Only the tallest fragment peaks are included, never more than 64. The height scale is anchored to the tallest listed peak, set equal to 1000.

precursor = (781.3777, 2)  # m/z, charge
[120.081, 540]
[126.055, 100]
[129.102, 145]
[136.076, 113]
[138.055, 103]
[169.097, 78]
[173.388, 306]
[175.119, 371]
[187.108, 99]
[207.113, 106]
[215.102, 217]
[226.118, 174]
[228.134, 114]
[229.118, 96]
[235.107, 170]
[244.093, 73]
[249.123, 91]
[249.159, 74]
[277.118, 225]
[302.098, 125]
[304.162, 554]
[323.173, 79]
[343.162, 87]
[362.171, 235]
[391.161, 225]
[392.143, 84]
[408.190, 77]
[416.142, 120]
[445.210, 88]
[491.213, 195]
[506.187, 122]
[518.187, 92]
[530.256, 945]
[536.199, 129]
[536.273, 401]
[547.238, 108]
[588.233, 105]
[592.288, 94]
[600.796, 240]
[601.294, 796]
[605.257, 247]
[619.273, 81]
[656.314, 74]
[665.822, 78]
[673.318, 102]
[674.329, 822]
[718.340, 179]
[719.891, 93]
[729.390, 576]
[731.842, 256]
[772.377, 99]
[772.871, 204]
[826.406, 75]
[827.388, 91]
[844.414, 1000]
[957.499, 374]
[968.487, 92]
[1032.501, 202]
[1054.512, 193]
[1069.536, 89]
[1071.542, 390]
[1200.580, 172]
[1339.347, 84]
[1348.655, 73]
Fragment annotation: 175.119 = y1, 304.162 = y2, 530.256 = y4, 601.294 = y5, 729.390 = y6, 844.414 = y7, 957.499 = y8, 1071.542 = y9, 536.273 = y9++, 1200.580 = y10, 600.796 = y10++, 674.329 = y11++, 731.842 = y12++, 215.102 = b2, 362.171 = b3, 491.213 = b4, 605.257 = b5, 718.340 = b6, 1032.501 = b9, 826.406 = y7-H2O, 827.388 = y7-NH3, 1054.512 = y9-NH3, 592.288 = y10-NH3++, 665.822 = y11-NH3++, 588.233 = b5-NH3, 187.108 = a2, 772.377 = precursor-H2O++, 772.871 = precursor-NH3++, 169.097 = internal AP, 228.134 = internal NI, 229.118 = internal ID, 244.093 = internal EN, 249.123 = internal FE-CO, 277.118 = internal FE, 343.162 = internal NID, 391.161 = internal FEN, 392.143 = internal DFE, 506.187 = internal DFEN, 120.081 = imm. F
Shortlist:
  VDFENIDKAPEER [very strong, 99%]
Elemental formula: C67H104N18O25 | Precursor error: -0.7 ppm | Intensity explained: 80% | Precursor neutral mass: 1560.741 Da

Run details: The sample: organism: human gut microbiota; material: fecal microbes (stool). Digested with trypsin. The instrument was Orbitrap Fusion, and the fragmentation method was HCD.